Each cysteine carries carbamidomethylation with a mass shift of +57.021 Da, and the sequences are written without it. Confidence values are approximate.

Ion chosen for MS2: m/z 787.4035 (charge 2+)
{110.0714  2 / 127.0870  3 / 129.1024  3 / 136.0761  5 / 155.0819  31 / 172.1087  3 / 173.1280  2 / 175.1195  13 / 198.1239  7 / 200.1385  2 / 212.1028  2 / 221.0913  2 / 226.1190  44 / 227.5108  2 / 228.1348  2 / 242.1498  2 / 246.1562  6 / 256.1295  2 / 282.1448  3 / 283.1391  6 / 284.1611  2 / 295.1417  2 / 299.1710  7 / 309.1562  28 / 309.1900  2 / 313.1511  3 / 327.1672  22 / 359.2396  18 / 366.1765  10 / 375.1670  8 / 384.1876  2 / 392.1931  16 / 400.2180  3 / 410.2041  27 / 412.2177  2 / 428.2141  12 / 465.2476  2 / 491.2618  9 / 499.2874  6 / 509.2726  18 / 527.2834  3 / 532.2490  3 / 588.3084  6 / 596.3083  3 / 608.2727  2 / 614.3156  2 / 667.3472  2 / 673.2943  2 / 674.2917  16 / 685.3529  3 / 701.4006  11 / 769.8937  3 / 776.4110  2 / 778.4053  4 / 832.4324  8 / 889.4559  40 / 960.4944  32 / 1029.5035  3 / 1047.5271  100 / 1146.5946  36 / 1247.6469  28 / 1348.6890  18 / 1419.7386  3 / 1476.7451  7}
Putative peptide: PGATTVSAGMLNDIAR 99%
Calculated mass: 1572.7930 Da | Error: -0.3 ppm | Explained intensity: 82% | Cleavages seen: 14 of 15 | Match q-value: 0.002 | Order not shown by the fragments: N12-D13
Annotated peaks: y1 at 175.1195; y2 at 246.1562; y3 at 359.2396; y5 at 588.3084; y6 at 701.4006; y7 at 832.4324; y8 at 889.4559; y9 at 960.4944; y10 at 1047.5271; y11 at 1146.5946; y12 at 1247.6469; y13 at 1348.6890; y14 at 1419.7386; y15 at 1476.7451; b2 at 155.0819; b3 at 226.1190; b4 at 327.1672; b5 at 428.2141; b6 at 527.2834; b7 at 614.3156; b8 at 685.3529; b4-H2O at 309.1562; b5-H2O at 410.2041; b6-H2O at 509.2726; b7-H2O at 596.3083; b8-H2O at 667.3472; a2 at 127.0870; a3 at 198.1239; a4 at 299.1710; a5 at 400.2180; a6 at 499.2874; p-H2O 2+ at 778.4053; internal LN-CO at 200.1385; internal LN at 228.1348

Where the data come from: Sample origin: Paracoccus denitrificans PD1222. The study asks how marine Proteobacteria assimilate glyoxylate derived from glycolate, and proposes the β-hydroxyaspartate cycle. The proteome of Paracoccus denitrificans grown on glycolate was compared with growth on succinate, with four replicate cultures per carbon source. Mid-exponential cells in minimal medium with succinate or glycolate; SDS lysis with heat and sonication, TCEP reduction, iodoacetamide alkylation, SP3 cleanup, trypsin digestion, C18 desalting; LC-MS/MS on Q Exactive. enzyme=trypsin. The spectra were recorded on Q Exactive.